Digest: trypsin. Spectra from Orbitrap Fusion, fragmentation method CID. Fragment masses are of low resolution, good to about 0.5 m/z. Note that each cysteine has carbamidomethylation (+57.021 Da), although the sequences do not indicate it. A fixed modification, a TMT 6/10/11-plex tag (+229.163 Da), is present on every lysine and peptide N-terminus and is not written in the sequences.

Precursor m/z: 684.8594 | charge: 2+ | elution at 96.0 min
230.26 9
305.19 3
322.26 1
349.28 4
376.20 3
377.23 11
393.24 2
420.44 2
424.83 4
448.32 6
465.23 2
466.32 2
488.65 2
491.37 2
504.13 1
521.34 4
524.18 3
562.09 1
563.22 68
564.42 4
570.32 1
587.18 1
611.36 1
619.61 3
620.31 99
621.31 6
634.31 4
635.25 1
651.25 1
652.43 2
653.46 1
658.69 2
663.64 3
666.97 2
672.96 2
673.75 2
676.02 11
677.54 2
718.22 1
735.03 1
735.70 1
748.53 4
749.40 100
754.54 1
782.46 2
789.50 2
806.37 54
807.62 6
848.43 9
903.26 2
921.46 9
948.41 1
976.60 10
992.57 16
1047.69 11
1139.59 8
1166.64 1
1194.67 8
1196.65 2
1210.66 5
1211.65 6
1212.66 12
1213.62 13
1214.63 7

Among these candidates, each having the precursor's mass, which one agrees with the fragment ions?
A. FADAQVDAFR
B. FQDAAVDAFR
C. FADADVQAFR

C (FADADVQAFR).

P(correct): 0.99
Peak labels:
* 305.19 = y2-NH3
* 349.28 = a1
* 376.20 = y3-NH3
* 377.23 = b1
* 393.24 = y3
* 448.32 = b2
* 521.34 = y4
* 563.22 = b3
* 620.31 = y5
* 621.31 = y5 M+1
* 634.31 = b4
* 635.25 = b4 M+1
* 676.02 = parent-H2O^2
* 749.40 = b5
* 806.37 = y7
* 848.43 = b6
* 921.46 = y8
* 976.60 = b7
* 992.57 = y9
* 1047.69 = b8
* 1194.67 = b9